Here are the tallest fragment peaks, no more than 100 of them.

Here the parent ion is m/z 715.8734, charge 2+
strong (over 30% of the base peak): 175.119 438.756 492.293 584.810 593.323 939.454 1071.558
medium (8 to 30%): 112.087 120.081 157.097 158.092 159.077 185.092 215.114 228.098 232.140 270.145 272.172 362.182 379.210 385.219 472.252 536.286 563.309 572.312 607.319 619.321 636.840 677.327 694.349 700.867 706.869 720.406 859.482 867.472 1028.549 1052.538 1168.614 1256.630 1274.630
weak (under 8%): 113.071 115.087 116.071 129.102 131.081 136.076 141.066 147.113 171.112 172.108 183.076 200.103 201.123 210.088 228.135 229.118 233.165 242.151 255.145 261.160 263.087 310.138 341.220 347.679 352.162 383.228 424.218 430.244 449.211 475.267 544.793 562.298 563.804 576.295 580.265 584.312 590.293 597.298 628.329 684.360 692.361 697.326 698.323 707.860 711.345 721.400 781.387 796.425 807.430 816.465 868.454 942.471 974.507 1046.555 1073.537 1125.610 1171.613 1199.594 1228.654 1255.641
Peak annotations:
| m/z | ion |
|---|---|
| 175.119 | y1 +R |
| 232.140 | y2 +G |
| 379.210 | y3 +F |
| 492.293 | y4 +I |
| 607.319 | y5 +D |
| 720.406 | y6 +I |
| 438.756 | y7 2+ +R |
| 544.793 | y9 2+ +PD |
| 593.323 | y10 2+ +P |
| 636.840 | y11 2+ +S |
| 159.077 | b2 +AS |
| 711.345 | b7 |
| 939.454 | b9 +ID |
| 1052.538 | b10 +I |
| 1256.630 | b12 +FG |
| 158.092 | y1-NH3 |
| 215.114 | y2-NH3 |
| 362.182 | y3-NH3 |
| 475.267 | y4-NH3 |
| 590.293 | y5-NH3 |
| 859.482 | y7-NH3 |
| 430.244 | y7-NH3 2+ |
| 974.507 | y8-NH3 |
| 1071.558 | y9-NH3 |
| 536.286 | y9-NH3 2+ |
| 1168.614 | y10-NH3 |
| 584.312 | y10-H2O 2+ |
| 584.810 | y10-NH3 2+ |
| 1255.641 | y11-NH3 |
| 628.329 | y11-NH3 2+ |
| 141.066 | b2-H2O |
| 228.098 | b3-H2O |
| 131.081 | a2 |
| 706.869 | prec-H2O 2+ |
| 157.097 | SP-CO internal |
| 185.092 | SP internal |
| 201.123 | ID-CO internal |
| 229.118 | ID internal |
| 233.165 | IF-CO internal |
| 261.160 | IF internal |
| 310.138 | PPD internal |
| 385.219 | DRI internal |
| 597.298 | PDRID internal |
| 694.349 | PPDRID internal |
| 112.087 | imm. R-NH3 |
| 120.081 | imm. F |
Peptide call: ASSPPDRIDIFGR
How sure: high
Modified residues: none
Calculated monoisotopic mass: 1429.7314 Da
Mass error: +0.6 ppm
Cleavages seen: 10 of 12
Neutral mass: 1429.732 Da
Stretches of unproven order: A1-S2, P5-D6

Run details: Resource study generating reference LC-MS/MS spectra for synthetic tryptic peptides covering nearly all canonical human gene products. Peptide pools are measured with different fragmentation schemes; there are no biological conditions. Fragmented by HCD. Sample: chemically synthesised peptides.